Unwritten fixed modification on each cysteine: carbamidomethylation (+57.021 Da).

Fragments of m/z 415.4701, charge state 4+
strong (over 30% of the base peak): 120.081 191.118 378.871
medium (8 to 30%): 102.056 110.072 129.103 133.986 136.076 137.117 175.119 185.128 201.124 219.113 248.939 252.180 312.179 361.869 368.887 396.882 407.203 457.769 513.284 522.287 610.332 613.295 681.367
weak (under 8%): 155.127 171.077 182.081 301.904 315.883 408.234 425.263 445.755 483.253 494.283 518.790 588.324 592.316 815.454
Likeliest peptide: VGGTSDVEVNEK(+8)K(+8)DR(+10) 70%; else other 30%
Ion assignments: Imm-E (102.056), a2 (129.103), y1 (185.128), y6^2 (408.234), y7^2 (457.769), y8-18^2 (513.284), y8^2 (522.287), y6 (815.454)

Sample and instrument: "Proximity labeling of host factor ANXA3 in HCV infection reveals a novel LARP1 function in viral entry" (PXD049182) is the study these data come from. Conditions of this sample: organism: Homo sapiens; hepatitis C virus; strain: Huh7.5; material: cell lysate streptavidin pull-down; extract: biotinylated proteins, streptavidin enrichment, in-gel trypsin digest. The peptides come from proteins digested with trypsin. Which instrument and fragmentation? Q Exactive and HCD.